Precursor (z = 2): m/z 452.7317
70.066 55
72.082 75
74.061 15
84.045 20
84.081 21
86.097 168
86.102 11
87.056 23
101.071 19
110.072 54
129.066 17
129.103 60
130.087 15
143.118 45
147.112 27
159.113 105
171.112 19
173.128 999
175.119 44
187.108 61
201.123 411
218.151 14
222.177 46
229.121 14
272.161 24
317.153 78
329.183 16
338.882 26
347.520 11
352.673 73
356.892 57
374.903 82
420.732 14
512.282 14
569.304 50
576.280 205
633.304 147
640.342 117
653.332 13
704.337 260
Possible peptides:
#1 SLAGPNM(+15.99)AK | very strong
Modified residues: oxidation on M7
Error: +0.5 ppm
Matched intensity: 80%
Cleavages seen: 5 of 8
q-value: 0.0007
Order taken from the database: S1-L2, P5-M7
Fragment assignments:
173.128,a2
201.123,b2
704.337,y7
576.280,y5
86.097,imm L/I
633.304,y6
640.342,y7-CH4SO
317.153,y6 2+
352.673,y7 2+
129.103,y1-H2O
70.066,imm P
569.304,y6-CH4SO
147.112,y1
272.161,b3
87.056,imm N
84.081,imm K-NH3
101.071,int AG-CO
129.066,int AG
329.183,b4
130.087,y1-NH3
218.151,y2
420.732,precursor-CH4SO 2+
512.282,y5-CH4SO

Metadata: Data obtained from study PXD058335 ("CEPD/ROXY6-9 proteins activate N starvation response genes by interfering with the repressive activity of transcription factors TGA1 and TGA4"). Sample organism: Arabidopsis thaliana. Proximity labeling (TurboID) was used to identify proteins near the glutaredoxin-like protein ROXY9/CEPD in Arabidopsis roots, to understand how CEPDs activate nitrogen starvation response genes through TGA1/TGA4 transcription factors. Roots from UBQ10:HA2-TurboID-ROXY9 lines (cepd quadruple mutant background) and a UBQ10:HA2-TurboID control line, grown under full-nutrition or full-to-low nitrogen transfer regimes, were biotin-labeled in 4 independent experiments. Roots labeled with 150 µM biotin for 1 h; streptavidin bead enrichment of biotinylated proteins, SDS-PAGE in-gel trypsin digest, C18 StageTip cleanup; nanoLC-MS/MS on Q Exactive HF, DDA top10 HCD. The sample: strain: Col-0; material: root; treatment: biotin 150 µM, 1 h; extract: streptavidin pull-down of biotinylated proteins. Cleavage enzyme: trypsin. Instrument: Q Exactive HF. The peak lists were processed by MaxQuant, which moves fragments of known charge to their 1+ m/z.